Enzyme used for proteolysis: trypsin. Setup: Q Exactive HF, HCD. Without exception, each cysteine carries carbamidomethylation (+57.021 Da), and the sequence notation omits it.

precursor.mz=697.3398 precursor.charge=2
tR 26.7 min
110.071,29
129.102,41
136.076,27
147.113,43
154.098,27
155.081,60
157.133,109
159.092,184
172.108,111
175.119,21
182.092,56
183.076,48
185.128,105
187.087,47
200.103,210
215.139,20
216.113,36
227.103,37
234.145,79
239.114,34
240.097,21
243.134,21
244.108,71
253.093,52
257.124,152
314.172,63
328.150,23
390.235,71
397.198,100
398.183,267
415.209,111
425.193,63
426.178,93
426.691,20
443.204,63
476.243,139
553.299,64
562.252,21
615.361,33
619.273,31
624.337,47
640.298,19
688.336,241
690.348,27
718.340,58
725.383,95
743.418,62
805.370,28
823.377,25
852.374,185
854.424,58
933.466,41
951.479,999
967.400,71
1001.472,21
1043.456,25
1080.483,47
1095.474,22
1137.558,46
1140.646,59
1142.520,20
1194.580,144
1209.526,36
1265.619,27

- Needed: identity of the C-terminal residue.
  Lysine (K)

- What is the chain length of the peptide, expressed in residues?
  13 residues long.

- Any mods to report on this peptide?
  The answer is no.

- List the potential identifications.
  QAGWPETAYGVSK
Probability: 99%

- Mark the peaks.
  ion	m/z
y1-H2O+	129.10
immonium Y	136.08
y1+	147.11
immonium W	159.09
a2+	172.11
b2-H2O+	182.09
b2-NH3+	183.08
b2+	200.10
int. GW-CO	216.11
int. PE	227.10
y2+	234.15
b3-H2O+	239.11
b3-NH3+	240.10
int. GW	244.11
b3+	257.12
int. PET	328.15
y4+	390.24
a4+	415.21
b4-H2O+	425.19
b4-NH3+	426.18
b4+	443.20
y9++	476.24
y5+	553.30
int. PETAY	562.25
int. PETAYG	619.27
y6+	624.34
precursor-H2O++	688.34
y7+	725.38
b8-H2O+	823.38
y8+	854.42
y9-H2O+	933.47
y9+	951.48
b10-H2O+	1043.46
y10+	1137.56
b11-H2O+	1142.52
y11+	1194.58
y12+	1265.62

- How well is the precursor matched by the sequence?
  Taking 697.3410 as the calculated m/z, the error equals -1.7 ppm.